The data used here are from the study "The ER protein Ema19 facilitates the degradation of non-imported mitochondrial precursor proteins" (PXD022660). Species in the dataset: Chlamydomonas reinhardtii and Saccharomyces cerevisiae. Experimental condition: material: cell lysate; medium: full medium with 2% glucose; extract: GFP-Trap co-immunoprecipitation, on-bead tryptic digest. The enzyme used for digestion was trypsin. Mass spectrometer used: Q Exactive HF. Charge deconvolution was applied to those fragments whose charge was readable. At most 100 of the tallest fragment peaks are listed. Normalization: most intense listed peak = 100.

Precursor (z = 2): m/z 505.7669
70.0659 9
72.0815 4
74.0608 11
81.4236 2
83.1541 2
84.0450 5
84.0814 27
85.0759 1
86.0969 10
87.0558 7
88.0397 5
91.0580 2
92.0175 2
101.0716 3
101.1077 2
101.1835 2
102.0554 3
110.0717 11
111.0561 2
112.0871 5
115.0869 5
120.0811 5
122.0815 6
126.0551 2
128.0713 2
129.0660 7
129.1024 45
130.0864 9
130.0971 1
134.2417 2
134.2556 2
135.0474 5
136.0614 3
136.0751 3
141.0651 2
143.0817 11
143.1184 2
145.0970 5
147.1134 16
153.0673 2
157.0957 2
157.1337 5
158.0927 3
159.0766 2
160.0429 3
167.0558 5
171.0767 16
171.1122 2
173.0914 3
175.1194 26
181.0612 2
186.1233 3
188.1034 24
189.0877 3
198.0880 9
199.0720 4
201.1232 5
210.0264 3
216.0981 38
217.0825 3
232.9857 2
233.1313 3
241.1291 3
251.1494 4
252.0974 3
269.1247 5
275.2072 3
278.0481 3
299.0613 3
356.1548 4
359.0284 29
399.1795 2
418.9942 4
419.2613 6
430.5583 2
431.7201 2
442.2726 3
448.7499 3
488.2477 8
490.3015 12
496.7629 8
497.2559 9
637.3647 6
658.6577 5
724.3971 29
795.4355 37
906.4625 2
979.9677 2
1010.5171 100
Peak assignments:
y1-H2O 129.1024
b2 216.0981
y8 795.4355
y7 724.3971
K-NH3 immonium 84.0814
a2 188.1034
y1 147.1134
y5 490.3015
T immonium 74.0608
b2-H2O 198.0880
y1-NH3 130.0864
precursor-NH3^2+ 497.2559
precursor-H2O^2+ 496.7629
a1 87.0558
y4 419.2613
y6 637.3647
b3-H2O 269.1247
F immonium 120.0811
b2-NH3 199.0720
b4-H2O 356.1548
y9^2+ 448.7499
y2 275.2072
K immonium 101.1077
Possible identities:
1. NTASFAGSKK 0.99
Mods: none
Theoretical neutral mass: 1009.5193 Da
Error: -0.0 ppm
Intensity explained: 45%
From protein: Nuclear localization sequence-binding protein (NSR1, P27476)
Location: 402-411
Residues the ladder does not order: G7-S8